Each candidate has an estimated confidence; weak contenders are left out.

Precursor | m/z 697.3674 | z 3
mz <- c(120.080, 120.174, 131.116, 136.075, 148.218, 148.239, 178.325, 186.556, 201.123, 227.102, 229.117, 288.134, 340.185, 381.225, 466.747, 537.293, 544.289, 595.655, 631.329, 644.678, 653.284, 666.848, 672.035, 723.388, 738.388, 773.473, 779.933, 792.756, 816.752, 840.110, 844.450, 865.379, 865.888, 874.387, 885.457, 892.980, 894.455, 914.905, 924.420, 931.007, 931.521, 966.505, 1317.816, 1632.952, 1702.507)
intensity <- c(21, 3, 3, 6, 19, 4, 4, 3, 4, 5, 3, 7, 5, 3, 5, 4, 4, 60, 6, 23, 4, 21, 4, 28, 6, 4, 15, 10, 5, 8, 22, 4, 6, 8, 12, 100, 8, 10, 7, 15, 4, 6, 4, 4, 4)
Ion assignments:
466.747 y8²⁺
631.329 y11²⁺
666.848 y12²⁺
723.388 y13²⁺
779.933 y14²⁺
844.450 y15²⁺
892.980 y16²⁺
595.655 y16³⁺
966.505 y17²⁺
644.678 y17³⁺
288.134 b3-H2O
201.123 LD-CO internal
227.102 PE internal
229.117 LD internal
340.185 PEI internal
120.080 F immonium
Best candidate: ASFPEIIATLDTNRGDLTR
Posterior probability: 90%
Precursor mass error: -0.0 ppm
Share of listed intensity explained: 65%
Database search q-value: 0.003
Neutral mass: 2089.080 Da
Order taken from the database: A1-S2, T9-D11, T12-R19

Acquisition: The study's record names Yarrowia lipolytica and Rhodotorula toruloides. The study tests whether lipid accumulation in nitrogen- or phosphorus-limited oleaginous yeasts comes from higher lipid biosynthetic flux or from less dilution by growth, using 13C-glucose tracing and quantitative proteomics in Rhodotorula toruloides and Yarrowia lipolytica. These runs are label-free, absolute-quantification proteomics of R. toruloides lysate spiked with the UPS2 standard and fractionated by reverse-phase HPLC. Conditions of this sample: strain: IFO0880; material: cells; method: label-free data-dependent acquisition, Orbitrap Fusion Lumos. enzyme=trypsin. Fragmentation was carried out by HCD.